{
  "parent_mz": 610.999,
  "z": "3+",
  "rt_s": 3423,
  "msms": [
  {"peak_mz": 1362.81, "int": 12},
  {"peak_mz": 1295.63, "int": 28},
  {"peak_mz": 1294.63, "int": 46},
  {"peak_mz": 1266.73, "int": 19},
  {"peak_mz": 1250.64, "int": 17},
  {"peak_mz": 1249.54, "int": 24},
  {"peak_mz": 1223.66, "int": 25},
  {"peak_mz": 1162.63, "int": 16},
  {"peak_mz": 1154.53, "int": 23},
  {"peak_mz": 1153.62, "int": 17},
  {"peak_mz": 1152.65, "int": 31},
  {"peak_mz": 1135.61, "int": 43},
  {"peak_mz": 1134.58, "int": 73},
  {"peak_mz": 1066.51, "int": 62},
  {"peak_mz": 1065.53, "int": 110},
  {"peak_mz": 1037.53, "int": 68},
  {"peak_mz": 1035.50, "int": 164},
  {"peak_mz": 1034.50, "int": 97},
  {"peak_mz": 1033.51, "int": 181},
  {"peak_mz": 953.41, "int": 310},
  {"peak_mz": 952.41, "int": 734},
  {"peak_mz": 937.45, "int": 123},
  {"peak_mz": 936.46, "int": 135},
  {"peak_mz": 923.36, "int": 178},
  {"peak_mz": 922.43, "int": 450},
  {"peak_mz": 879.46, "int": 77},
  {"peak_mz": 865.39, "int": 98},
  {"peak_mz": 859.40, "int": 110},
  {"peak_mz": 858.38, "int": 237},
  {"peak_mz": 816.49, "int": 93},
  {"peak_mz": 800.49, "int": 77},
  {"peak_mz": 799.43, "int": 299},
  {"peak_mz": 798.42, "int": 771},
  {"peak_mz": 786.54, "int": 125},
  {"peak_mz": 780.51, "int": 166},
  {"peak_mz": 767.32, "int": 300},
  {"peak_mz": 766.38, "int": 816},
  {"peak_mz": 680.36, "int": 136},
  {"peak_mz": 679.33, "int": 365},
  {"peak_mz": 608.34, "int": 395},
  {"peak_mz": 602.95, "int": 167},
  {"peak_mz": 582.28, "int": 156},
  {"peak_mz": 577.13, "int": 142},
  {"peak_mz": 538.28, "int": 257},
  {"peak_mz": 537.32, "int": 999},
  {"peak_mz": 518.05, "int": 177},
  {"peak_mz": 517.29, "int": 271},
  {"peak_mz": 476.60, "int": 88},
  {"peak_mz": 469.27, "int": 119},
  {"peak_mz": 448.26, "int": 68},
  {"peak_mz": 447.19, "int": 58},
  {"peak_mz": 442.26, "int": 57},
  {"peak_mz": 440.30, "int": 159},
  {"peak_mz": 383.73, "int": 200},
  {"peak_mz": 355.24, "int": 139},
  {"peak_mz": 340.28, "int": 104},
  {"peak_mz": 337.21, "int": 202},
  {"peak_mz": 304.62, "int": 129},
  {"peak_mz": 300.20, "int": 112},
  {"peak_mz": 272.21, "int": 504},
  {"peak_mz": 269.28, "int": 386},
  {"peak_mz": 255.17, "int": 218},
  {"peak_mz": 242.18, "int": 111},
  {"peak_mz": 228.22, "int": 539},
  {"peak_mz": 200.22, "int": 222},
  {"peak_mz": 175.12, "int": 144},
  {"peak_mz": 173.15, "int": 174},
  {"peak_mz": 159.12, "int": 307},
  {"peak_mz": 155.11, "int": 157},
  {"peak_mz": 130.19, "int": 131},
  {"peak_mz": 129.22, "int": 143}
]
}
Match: (+43.01)-ALLQISEPGLSAAPHQR (85%)
PTMs: carbamylation on the N-terminus
Elemental formula: C79H131N25O25
Share of listed intensity explained: 67%
Bonds covered: 12 of 16
Observed mass: 1829.975 Da
Residues the ladder does not order: A1-L2, L3-Q4, P14-Q16
Peak labels: y1 at 175.12; a2 at 200.22; b2 at 228.22; y4 2+ at 269.28; y5 2+ at 304.62; y6 2+ at 340.28; y7 2+ at 383.73; y3 or y8 2+ at 440.30; b8 2+ at 448.26; b4 at 469.27; b9 2+ at 476.60; y10 2+ at 517.29; y4 at 537.32; y4 iso1 at 538.28; b11 2+ at 577.13; b5 or y11 2+ at 582.28; y5 at 608.34; y6 at 679.33; y6 iso1 at 680.36; y7 at 766.38; y7 iso1 at 767.32; b7-H2O at 780.51; b7 at 798.42; b7 iso1 at 799.43; y8 at 879.46; y9 at 936.46; b9 at 952.41; b9 iso1 at 953.41; y10 at 1033.51; y10 iso1 at 1034.50; b10 at 1065.53; b10 iso1 at 1066.51; b11-H2O at 1134.58; b11 at 1152.65; b11 iso1 at 1153.62; y11 at 1162.63; b12 at 1223.66; y12 at 1249.54; y12 iso1 at 1250.64; b13 at 1294.63; b13 iso1 at 1295.63; y13 at 1362.81

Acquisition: The sample was digested using trypsin. Mass spectrometer Orbitrap Fusion, fragmentation HCD. Fragment m/z values are accurate only to about 0.5.